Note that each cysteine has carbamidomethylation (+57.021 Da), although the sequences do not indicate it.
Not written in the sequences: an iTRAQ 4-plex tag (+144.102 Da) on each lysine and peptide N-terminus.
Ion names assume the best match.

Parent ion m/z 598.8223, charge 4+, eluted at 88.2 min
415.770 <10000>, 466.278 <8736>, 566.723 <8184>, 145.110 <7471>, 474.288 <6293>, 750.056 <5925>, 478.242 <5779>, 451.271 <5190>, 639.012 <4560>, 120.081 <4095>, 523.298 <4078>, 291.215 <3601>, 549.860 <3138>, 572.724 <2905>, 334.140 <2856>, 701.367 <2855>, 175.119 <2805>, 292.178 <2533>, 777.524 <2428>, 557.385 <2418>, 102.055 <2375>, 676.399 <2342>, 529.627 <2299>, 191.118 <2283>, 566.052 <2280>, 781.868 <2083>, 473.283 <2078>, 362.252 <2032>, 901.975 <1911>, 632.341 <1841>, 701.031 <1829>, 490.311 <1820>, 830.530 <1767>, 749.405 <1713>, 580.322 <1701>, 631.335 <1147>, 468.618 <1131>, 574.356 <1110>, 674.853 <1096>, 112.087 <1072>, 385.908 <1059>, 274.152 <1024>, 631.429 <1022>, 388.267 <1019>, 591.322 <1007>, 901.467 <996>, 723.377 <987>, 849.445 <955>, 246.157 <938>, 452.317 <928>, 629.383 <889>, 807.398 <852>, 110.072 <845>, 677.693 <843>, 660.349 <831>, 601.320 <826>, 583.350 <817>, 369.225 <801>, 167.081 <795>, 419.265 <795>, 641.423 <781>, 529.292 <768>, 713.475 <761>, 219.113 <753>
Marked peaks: y_1 +K at 291.215 | y_2 +A at 362.252 | y_3 +Q at 490.311 | y_6 +ALR at 830.530 | y_6++ at 415.770 | y_7++ +D at 473.283 | y_13+++ at 529.292 | y_15++ +SE at 901.467 | y_15+++ at 601.320 | y_16+++ +L at 639.012 | y_18+++ +AD at 701.031 | b_1 +F at 292.178 | b_3 +AD at 478.242 | b_4 +L at 591.322 | b_6 +SE at 807.398 | b_13++ at 781.868 | y_4-NH3 at 629.383 | y_12-NH3++ at 749.405 | y_14-NH3++ at 849.445 | b_5-H2O at 660.349 | immonium E at 102.055 | immonium R-NH3 at 112.087 | immonium F at 120.081 | tag ion at 145.110 | y_18+++ isotope at 701.367 | y_15++ isotope at 901.975
Best candidate: FADLSEAANRNNDALRQAK
Confidence: secure
Mods: only the fixed ones; Matched intensity: 44%; Bond coverage: 9 of 18; Neutral mass: 2391.260 Da; Residues the ladder does not order: A2-D3, S5-E6, A7-N12, A14-R16

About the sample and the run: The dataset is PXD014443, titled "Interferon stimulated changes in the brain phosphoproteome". Sample: Mus musculus. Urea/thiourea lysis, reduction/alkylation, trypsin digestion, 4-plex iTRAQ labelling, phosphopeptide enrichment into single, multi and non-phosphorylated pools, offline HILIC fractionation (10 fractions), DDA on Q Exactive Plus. Sample conditions: material: primary astrocytes; extract: singly phosphorylated peptides; fraction: 2. Digestion was done with trypsin.